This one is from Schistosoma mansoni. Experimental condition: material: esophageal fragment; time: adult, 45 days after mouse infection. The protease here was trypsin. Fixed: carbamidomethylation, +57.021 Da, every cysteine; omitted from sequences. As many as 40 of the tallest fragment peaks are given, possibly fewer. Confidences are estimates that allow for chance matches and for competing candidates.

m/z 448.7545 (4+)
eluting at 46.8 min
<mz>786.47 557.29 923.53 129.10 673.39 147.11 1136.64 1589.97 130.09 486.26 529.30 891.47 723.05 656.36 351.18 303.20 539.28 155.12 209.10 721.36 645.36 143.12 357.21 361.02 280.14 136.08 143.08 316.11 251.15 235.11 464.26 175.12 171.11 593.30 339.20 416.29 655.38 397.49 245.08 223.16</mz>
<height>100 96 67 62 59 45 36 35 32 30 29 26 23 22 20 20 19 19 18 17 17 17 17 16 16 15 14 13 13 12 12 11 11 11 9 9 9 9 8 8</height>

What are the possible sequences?
KLDEAVAAAHLEQLGVK, probability 99%

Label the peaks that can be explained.
786.47 (y7), 557.29 (b5), 923.53 (y8), 129.10 (y1-H2O), 673.39 (y6), 147.11 (y1), 1136.64 (y11), 130.09 (y1-NH3), 486.26 (b4), 529.30 (a5), 656.36 (b6), 351.18 (int AAAH), 303.20 (y3), 539.28 (b5-H2O), 209.10 (int AH), 645.36 (y13-NH3^2), 143.12 (int AV-CO), 357.21 (b3), 280.14 (int AAH), 143.08 (int AA), 316.11 (int DEA), 251.15 (int HL), 171.11 (int AV), 339.20 (b3-H2O), 416.29 (y4), 655.38 (y6-H2O), 245.08 (int DE), 223.16 (int HL-CO)

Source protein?
Adenosylhomocysteinase (G4LX03), residues 389 to 405.